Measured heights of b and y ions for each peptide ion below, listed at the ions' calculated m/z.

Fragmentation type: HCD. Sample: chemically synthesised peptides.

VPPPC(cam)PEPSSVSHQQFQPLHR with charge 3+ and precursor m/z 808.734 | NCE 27
1) m/z 175.119, Int. 14 [y1]
2) m/z 197.128, Int. 58 [b2]
3) m/z 522.315, Int. 17 [y4]
4) m/z 527.283, Int. 12 [y8++]
5) m/z 777.360, Int. 14 [b7]
6) m/z 797.442, Int. 9 [y6]
7) m/z 824.421, Int. 15 [y14++]
8) m/z 925.500, Int. 11 [y7]
9) m/z 937.469, Int. 14 [y16++]
10) m/z 1017.484, Int. 7 [y17++]
11) m/z 1048.477, Int. 5 [b10]
12) m/z 1053.559, Int. 10 [y8]
13) m/z 1066.010, Int. 28 [y18++]
14) m/z 1114.537, Int. 100 [y19++]

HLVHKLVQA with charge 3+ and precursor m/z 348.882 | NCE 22
1) m/z 218.114, Int. 7 [y2]
2) m/z 244.142, Int. 23 [b4++]
3) m/z 251.150, Int. 30 [b2]
4) m/z 308.190, Int. 41 [b5++]
5) m/z 348.214, Int. 7 [y6++]
6) m/z 350.219, Int. 19 [b3]
7) m/z 364.732, Int. 70 [b6++]
8) m/z 414.266, Int. 100 [b7++]
9) m/z 454.290, Int. 3 [y8++]
10) m/z 478.295, Int. 54 [b8++]
11) m/z 558.361, Int. 9 [y5]
12) m/z 615.373, Int. 9 [b5]
13) m/z 728.457, Int. 4 [b6]

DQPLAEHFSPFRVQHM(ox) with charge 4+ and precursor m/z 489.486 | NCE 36
1) m/z 166.053, Int. 100 [y1]
2) m/z 244.093, Int. 40 [b2]
3) m/z 303.112, Int. 11 [y2]
4) m/z 341.146, Int. 1 [b3]
5) m/z 343.674, Int. 1 [y5++]
6) m/z 431.171, Int. 1 [y3]
7) m/z 434.545, Int. 7 [y10+++]
8) m/z 465.734, Int. 9 [y7++]
9) m/z 469.722, Int. 1 [b8++]
10) m/z 477.559, Int. 3 [y11+++]
11) m/z 501.238, Int. 15 [y12+++]
12) m/z 509.250, Int. 7 [y8++]
13) m/z 530.239, Int. 1 [y4]
14) m/z 538.933, Int. 12 [y13+++]
15) m/z 571.284, Int. 28 [y14+++]
16) m/z 582.785, Int. 7 [y9++]
17) m/z 651.314, Int. 11 [y10++]
18) m/z 686.340, Int. 1 [y5]
19) m/z 715.835, Int. 3 [y11++]
20) m/z 751.354, Int. 14 [y12++]
21) m/z 807.896, Int. 6 [y13++]
22) m/z 833.409, Int. 1 [y6]
23) m/z 930.461, Int. 5 [y7]
24) m/z 1017.493, Int. 5 [y8]
25) m/z 1164.562, Int. 2 [y9]

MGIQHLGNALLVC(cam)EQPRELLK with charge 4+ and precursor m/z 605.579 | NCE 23
1) m/z 147.113, Int. 4 [y1]
2) m/z 187.144, Int. 1 [y3++]
3) m/z 189.069, Int. 5 [b2]
4) m/z 260.197, Int. 2 [y2]
5) m/z 284.139, Int. 1 [b5++]
6) m/z 302.153, Int. 3 [b3]
7) m/z 340.681, Int. 1 [b6++]
8) m/z 369.192, Int. 1 [b7++]
9) m/z 373.281, Int. 1 [y3]
10) m/z 391.541, Int. 1 [y9+++]
11) m/z 424.564, Int. 4 [y10+++]
12) m/z 426.213, Int. 8 [b8++]
13) m/z 442.272, Int. 2 [y7++]
14) m/z 461.732, Int. 33 [b9++]
15) m/z 499.953, Int. 4 [y12+++]
16) m/z 506.793, Int. 3 [y8++]
17) m/z 518.274, Int. 18 [b10++]
18) m/z 523.632, Int. 1 [y13+++]
19) m/z 561.647, Int. 1 [y14+++]
20) m/z 567.271, Int. 4 [b5]
21) m/z 574.816, Int. 9 [b11++]
22) m/z 586.808, Int. 30 [y9++]
23) m/z 618.349, Int. 2 [y16+++]
24) m/z 624.350, Int. 2 [b12++]
25) m/z 636.342, Int. 67 [y10++]
26) m/z 664.035, Int. 6 [y17+++]
27) m/z 683.012, Int. 1 [b18+++]
28) m/z 692.884, Int. 100 [y11++]
29) m/z 704.365, Int. 1 [b13++]
30) m/z 706.721, Int. 6 [y18+++]
31) m/z 737.376, Int. 2 [b7]
32) m/z 749.427, Int. 28 [y12++]
33) m/z 755.477, Int. 2 [y6]
34) m/z 763.423, Int. 88 [y20+++]
35) m/z 784.945, Int. 7 [y13++]
36) m/z 832.916, Int. 1 [b15++]
37) m/z 841.967, Int. 3 [y14++]
38) m/z 851.419, Int. 5 [b8]
39) m/z 870.477, Int. 10 [y15++]
40) m/z 922.456, Int. 16 [b9]
41) m/z 927.019, Int. 2 [y16++]
42) m/z 995.549, Int. 2 [y17++]
43) m/z 1035.540, Int. 8 [b10]
44) m/z 1080.556, Int. 1 [b19++]
45) m/z 1148.625, Int. 2 [b11]
46) m/z 1172.609, Int. 1 [y9]